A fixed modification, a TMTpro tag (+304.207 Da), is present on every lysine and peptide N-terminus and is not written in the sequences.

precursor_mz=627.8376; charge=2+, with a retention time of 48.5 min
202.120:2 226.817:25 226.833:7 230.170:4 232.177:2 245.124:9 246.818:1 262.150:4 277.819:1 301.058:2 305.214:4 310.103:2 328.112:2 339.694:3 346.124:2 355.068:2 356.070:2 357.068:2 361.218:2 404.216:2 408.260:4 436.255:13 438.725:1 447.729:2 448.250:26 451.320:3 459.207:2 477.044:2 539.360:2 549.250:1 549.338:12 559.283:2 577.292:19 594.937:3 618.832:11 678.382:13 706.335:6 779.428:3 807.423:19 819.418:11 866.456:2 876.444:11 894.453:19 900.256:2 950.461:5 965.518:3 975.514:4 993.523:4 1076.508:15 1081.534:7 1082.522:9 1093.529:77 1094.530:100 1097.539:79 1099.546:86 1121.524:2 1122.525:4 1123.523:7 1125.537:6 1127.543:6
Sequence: MIEESVSR (0.99)
PTMs: only the fixed ones
Chemical formula: C46[13C]7H92N12[15N]2O18S
Cleavages seen: 6 of 7
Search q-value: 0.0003
Taxon: Bdellovibrio bacteriovorus
Neutral mass: 1253.661 Da
Order not shown by the fragments: S7-R8
Explained peaks:
- y2, 262.150
- y3, 361.218
- y4, 448.250
- y5, 577.292
- y6, 706.335
- y7, 819.418
- b1, 436.255
- b2, 549.338
- b3, 678.382
- b4, 807.423
- b5, 894.453
- b6, 993.523
- y2-17, 245.124
- y5-18, 559.283
- b5-18, 876.444
- b6-18, 975.514
- a1, 408.260
- a4, 779.428
- a5, 866.456
- parent-18^2+, 618.832
- internal EES-18, 328.112
- internal EES, 346.124
- internal IEES, 459.207
- cleaved tag, 305.214

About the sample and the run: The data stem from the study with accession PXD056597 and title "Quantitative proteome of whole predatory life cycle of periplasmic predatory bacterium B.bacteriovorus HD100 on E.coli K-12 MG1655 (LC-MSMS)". The analysed material came from Bdellovibrio bacteriovorus HD100. Recorded for this sample: strain: HD100 and K-12 MG1655; material: cell pellet; genotype: wild type; medium: Ca/HEPES buffer. Protease used: trypsin. Acquisition was done on Orbitrap Fusion Lumos.